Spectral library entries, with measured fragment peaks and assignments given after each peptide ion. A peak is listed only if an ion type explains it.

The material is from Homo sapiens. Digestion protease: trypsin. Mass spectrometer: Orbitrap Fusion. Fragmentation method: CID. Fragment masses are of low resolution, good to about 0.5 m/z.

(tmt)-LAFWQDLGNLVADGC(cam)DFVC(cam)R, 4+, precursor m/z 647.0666
920.10,0.199 "y16^2"
856.10,0.872 "y6"
798.35,0.367 "y14^2"
770.38,0.273 "b12-18^2"
743.96,0.870 "b11^2"
741.93,0.871 "y13^2"
713.54,0.212 "y12^2"
696.42,0.433 "y5"
694.48,1.000 "b10^2"
581.11,0.239 "y4"
561.13,0.460 "b3"
457.09,0.210 "y7^2"
434.02,0.585 "y3"
Confidence: 99%